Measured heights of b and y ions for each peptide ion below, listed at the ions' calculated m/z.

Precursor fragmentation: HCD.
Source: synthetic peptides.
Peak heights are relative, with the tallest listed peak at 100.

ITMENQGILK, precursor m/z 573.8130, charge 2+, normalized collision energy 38
- mz:147.11 int:100 <y1>
- mz:215.14 int:46 <b2>
- mz:260.20 int:40 <y2>
- mz:430.30 int:24 <y4>
- mz:672.40 int:35 <y6>
- mz:801.45 int:44 <y7>
- mz:932.49 int:53 <y8>
- mz:1033.53 int:43 <y9>

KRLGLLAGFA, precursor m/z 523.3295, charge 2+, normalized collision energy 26
- mz:237.12 int:35 <y2>
- mz:285.20 int:4 <b2>
- mz:294.14 int:11 <y3>
- mz:341.24 int:2 <b6^2+>
- mz:365.18 int:8 <y4>
- mz:376.76 int:11 <b7^2+>
- mz:398.29 int:1 <b3>
- mz:405.27 int:23 <b8^2+>
- mz:455.31 int:1 <b4>
- mz:478.27 int:3 <y5>
- mz:478.81 int:100 <b9^2+>
- mz:568.39 int:9 <b5>
- mz:591.35 int:1 <y6>
- mz:681.48 int:28 <b6>
- mz:752.51 int:43 <b7>
- mz:761.46 int:2 <y8>
- mz:809.54 int:64 <b8>
- mz:917.56 int:3 <y9>
- mz:956.60 int:5 <b9>

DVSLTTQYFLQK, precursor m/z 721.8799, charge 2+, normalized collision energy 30
- mz:147.11 int:15 <y1>
- mz:215.10 int:51 <b2>
- mz:275.17 int:14 <y2>
- mz:302.13 int:42 <b3>
- mz:388.26 int:24 <y3>
- mz:415.22 int:4 <b4>
- mz:464.25 int:1 <y7^2+>
- mz:514.77 int:3 <y8^2+>
- mz:516.27 int:8 <b5>
- mz:535.32 int:28 <y4>
- mz:571.32 int:1 <y9^2+>
- mz:698.39 int:30 <y5>
- mz:826.45 int:23 <y6>
- mz:908.44 int:3 <b8>
- mz:927.49 int:60 <y7>
- mz:1028.54 int:100 <y8>
- mz:1055.50 int:1 <b9>
- mz:1141.63 int:22 <y9>
- mz:1228.66 int:47 <y10>

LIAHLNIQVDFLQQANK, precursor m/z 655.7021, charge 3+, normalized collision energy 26
- mz:147.11 int:23 <y1>
- mz:227.18 int:31 <b2>
- mz:261.16 int:24 <y2>
- mz:332.19 int:10 <y3>
- mz:388.24 int:9 <b7^2+>
- mz:452.27 int:63 <b8^2+>
- mz:460.25 int:31 <y4>
- mz:501.81 int:22 <b9^2+>
- mz:548.36 int:8 <b5>
- mz:559.32 int:37 <b10^2+>
- mz:588.31 int:51 <y5>
- mz:662.40 int:47 <b6>
- mz:701.39 int:59 <y6>
- mz:775.48 int:59 <b7>
- mz:848.46 int:46 <y7>
- mz:869.97 int:51 <y15^2+>
- mz:903.54 int:63 <b8>
- mz:910.00 int:11 <b16^2+>
- mz:963.49 int:100 <y8>
- mz:1002.61 int:10 <b9>
- mz:1062.56 int:57 <y9>
- mz:1117.64 int:38 <b10>

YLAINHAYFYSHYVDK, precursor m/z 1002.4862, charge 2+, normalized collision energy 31
- mz:147.11 int:12 <y1>
- mz:262.14 int:40 <y2>
- mz:277.15 int:100 <b2>
- mz:348.19 int:98 <b3>
- mz:361.21 int:38 <y3>
- mz:461.28 int:5 <b4>
- mz:524.27 int:45 <y4>
- mz:575.32 int:4 <b5>
- mz:661.33 int:27 <y5>
- mz:672.32 int:3 <b11^2+>
- mz:712.38 int:29 <b6>
- mz:715.33 int:19 <y11^2+>
- mz:740.85 int:27 <b12^2+>
- mz:748.36 int:30 <y6>
- mz:772.35 int:17 <y12^2+>
- mz:783.41 int:27 <b7>
- mz:822.39 int:17 <b13^2+>
- mz:828.89 int:8 <y13^2+>
- mz:864.41 int:19 <y14^2+>
- mz:871.92 int:7 <b14^2+>
- mz:911.43 int:22 <y7>
- mz:920.95 int:6 <y15^2+>
- mz:929.43 int:18 <b15^2+>
- mz:946.48 int:16 <b8>
- mz:1058.49 int:29 <y8>
- mz:1093.55 int:22 <b9>
- mz:1221.56 int:38 <y9>
- mz:1256.61 int:11 <b10>
- mz:1292.59 int:41 <y10>
- mz:1343.64 int:27 <b11>
- mz:1429.65 int:25 <y11>
- mz:1480.70 int:6 <b12>
- mz:1543.70 int:26 <y12>
- mz:1643.76 int:5 <b13>
- mz:1656.78 int:3 <y13>
- mz:1727.82 int:7 <y14>

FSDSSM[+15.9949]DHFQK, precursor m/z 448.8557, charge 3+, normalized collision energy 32
- mz:147.11 int:100 <y1>
- mz:235.11 int:30 <b2>
- mz:275.17 int:33 <y2>
- mz:411.18 int:13 <y6^2+>
- mz:422.24 int:40 <y3>
- mz:454.70 int:43 <y7^2+>
- mz:498.22 int:74 <y8^2+>
- mz:555.73 int:59 <y9^2+>
- mz:559.30 int:49 <y4>
- mz:599.25 int:58 <y10^2+>
- mz:674.33 int:41 <y5>
- mz:821.36 int:17 <y6>
- mz:908.39 int:26 <y7>
- mz:995.43 int:26 <y8>

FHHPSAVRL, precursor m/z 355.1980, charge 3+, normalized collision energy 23
- mz:132.10 int:2 <y1>
- mz:211.60 int:4 <b3^2+>
- mz:285.13 int:29 <b2>
- mz:288.20 int:2 <y2>
- mz:303.64 int:7 <b5^2+>
- mz:321.70 int:100 <y6^2+>
- mz:339.16 int:1 <b6^2+>
- mz:387.27 int:9 <y3>
- mz:390.23 int:16 <y7^2+>
- mz:422.19 int:56 <b3>
- mz:458.31 int:32 <y4>
- mz:458.76 int:41 <y8^2+>
- mz:545.34 int:49 <y5>
- mz:642.39 int:52 <y6>
- mz:779.45 int:2 <y7>

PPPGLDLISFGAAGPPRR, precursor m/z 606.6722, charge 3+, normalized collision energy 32
- mz:175.12 int:4 <y1>
- mz:195.11 int:6 <b2>
- mz:263.17 int:1 <y4^2+>
- mz:291.68 int:1 <y5^2+>
- mz:327.20 int:1 <y6^2+>
- mz:362.71 int:1 <y7^2+>
- mz:391.23 int:1 <y8^2+>
- mz:462.27 int:1 <b5>
- mz:464.76 int:1 <y9^2+>
- mz:508.28 int:7 <y10^2+>
- mz:525.33 int:2 <y4>
- mz:564.82 int:7 <y11^2+>
- mz:577.30 int:2 <b6>
- mz:582.35 int:2 <y5>
- mz:621.36 int:16 <y12^2+>
- mz:653.38 int:1 <y6>
- mz:678.87 int:12 <y13^2+>
- mz:690.38 int:1 <b7>
- mz:724.42 int:1 <y7>
- mz:735.41 int:6 <y14^2+>
- mz:763.93 int:22 <y15^2+>
- mz:781.44 int:1 <y8>
- mz:803.47 int:3 <b8>
- mz:812.45 int:100 <y16^2+>
- mz:822.45 int:1 <b17^2+>
- mz:860.98 int:25 <y17^2+>
- mz:890.50 int:1 <b9>
- mz:1015.54 int:1 <y10>

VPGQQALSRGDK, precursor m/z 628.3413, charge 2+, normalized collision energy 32
- mz:147.11 int:3 <y1>
- mz:197.13 int:4 <b2>
- mz:254.15 int:1 <b3>
- mz:262.14 int:1 <y2>
- mz:319.16 int:1 <y3>
- mz:382.21 int:3 <b4>
- mz:437.74 int:1 <y8^2+>
- mz:469.26 int:1 <b9^2+>
- mz:475.26 int:1 <y4>
- mz:501.77 int:2 <y9^2+>
- mz:510.27 int:2 <b5>
- mz:530.28 int:10 <y10^2+>
- mz:555.29 int:4 <b11^2+>
- mz:562.29 int:6 <y5>
- mz:578.81 int:100 <y11^2+>
- mz:581.30 int:1 <b6>
- mz:675.38 int:6 <y6>
- mz:694.39 int:1 <b7>
- mz:746.42 int:12 <y7>
- mz:874.47 int:11 <y8>
- mz:937.52 int:1 <b9>
- mz:994.54 int:1 <b10>
- mz:1002.53 int:2 <y9>
- mz:1059.55 int:15 <y10>
- mz:1109.57 int:1 <b11>
- mz:1156.61 int:4 <y11>

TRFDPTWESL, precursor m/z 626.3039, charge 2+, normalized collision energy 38
- mz:132.10 int:30 <y1>
- mz:219.13 int:33 <y2>
- mz:258.16 int:4 <b2>
- mz:405.22 int:3 <b3>
- mz:520.25 int:100 <b4>
- mz:617.30 int:5 <b5>
- mz:718.35 int:35 <b6>
- mz:904.43 int:20 <b7>
- mz:1033.47 int:13 <b8>
- mz:1120.51 int:3 <b9>

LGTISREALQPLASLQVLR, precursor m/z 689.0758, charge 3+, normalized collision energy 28
- mz:171.11 int:5 <b2>
- mz:175.12 int:5 <y1>
- mz:258.17 int:1 <y4^2+>
- mz:272.16 int:6 <b3>
- mz:288.20 int:3 <y2>
- mz:314.71 int:1 <y5^2+>
- mz:358.23 int:1 <y6^2+>
- mz:385.24 int:1 <b4>
- mz:387.27 int:5 <y3>
- mz:393.75 int:1 <y7^2+>
- mz:414.73 int:9 <b8^2+>
- mz:471.27 int:12 <b9^2+>
- mz:472.28 int:2 <b5>
- mz:498.81 int:87 <y9^2+>
- mz:515.33 int:16 <y4>
- mz:535.30 int:34 <b10^2+>
- mz:562.84 int:2 <y10^2+>
- mz:583.83 int:14 <b11^2+>
- mz:628.41 int:12 <y5>
- mz:640.37 int:5 <b12^2+>
- mz:675.89 int:4 <b13^2+>
- mz:715.45 int:39 <y6>
- mz:719.41 int:1 <b14^2+>
- mz:757.42 int:2 <b7>
- mz:786.48 int:61 <y7>
- mz:797.48 int:2 <y14^2+>
- mz:828.46 int:17 <b8>
- mz:840.99 int:7 <y15^2+>
- mz:889.51 int:2 <b17^2+>
- mz:897.53 int:4 <y16^2+>
- mz:899.57 int:13 <y8>
- mz:941.54 int:32 <b9>
- mz:948.06 int:3 <y17^2+>
- mz:976.57 int:6 <y18^2+>
- mz:996.62 int:100 <y9>
- mz:1069.60 int:56 <b10>
- mz:1124.68 int:3 <y10>
- mz:1279.74 int:1 <b12>

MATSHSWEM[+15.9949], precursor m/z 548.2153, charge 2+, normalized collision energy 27
- mz:166.05 int:100 <y1>
- mz:203.08 int:43 <b2>
- mz:295.10 int:18 <y2>
- mz:304.13 int:5 <b3>
- mz:308.13 int:1 <b6^2+>
- mz:401.17 int:1 <b7^2+>
- mz:447.18 int:4 <y7^2+>
- mz:465.69 int:4 <b8^2+>
- mz:481.18 int:6 <y3>
- mz:482.70 int:3 <y8^2+>
- mz:528.22 int:9 <b5>
- mz:568.21 int:7 <y4>
- mz:615.26 int:11 <b6>
- mz:705.27 int:9 <y5>
- mz:792.30 int:14 <y6>
- mz:801.33 int:23 <b7>
- mz:893.35 int:74 <y7>
- mz:930.38 int:56 <b8>
- mz:964.38 int:47 <y8>

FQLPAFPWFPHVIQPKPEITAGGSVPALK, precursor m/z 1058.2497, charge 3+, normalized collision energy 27
- mz:147.11 int:2 <y1>
- mz:260.20 int:2 <y2>
- mz:276.13 int:100 <b2>
- mz:389.22 int:32 <b3>
- mz:428.29 int:29 <y4>
- mz:486.27 int:2 <b4>
- mz:527.36 int:2 <y5>
- mz:557.31 int:6 <b5>
- mz:614.39 int:1 <y6>
- mz:620.35 int:3 <y13^2+>
- mz:671.41 int:1 <y7>
- mz:684.40 int:1 <y14^2+>
- mz:704.38 int:20 <b6>
- mz:728.43 int:3 <y8>
- mz:732.92 int:4 <y15^2+>
- mz:796.95 int:1 <y16^2+>
- mz:799.47 int:2 <y9>
- mz:801.43 int:1 <b7>
- mz:853.50 int:2 <y17^2+>
- mz:900.51 int:3 <y10>
- mz:903.03 int:1 <y18^2+>
- mz:967.53 int:6 <b16^2+>
- mz:971.56 int:2 <y19^2+>
- mz:987.51 int:1 <b8>
- mz:1020.09 int:23 <y20^2+>
- mz:1093.62 int:6 <y21^2+>
- mz:1134.58 int:2 <b9>
- mz:1142.64 int:1 <y12>
- mz:1186.66 int:3 <y22^2+>
- mz:1187.64 int:2 <b20^2+>
- mz:1235.19 int:56 <y23^2+>
- mz:1239.69 int:10 <y13>
- mz:1308.72 int:7 <y24^2+>
- mz:1323.70 int:1 <b24^2+>
- mz:1344.24 int:4 <y25^2+>
- mz:1392.77 int:39 <y26^2+>
- mz:1449.31 int:5 <y27^2+>
- mz:1464.84 int:5 <y15>
- mz:1705.98 int:2 <y17>
- mz:1708.90 int:1 <b14>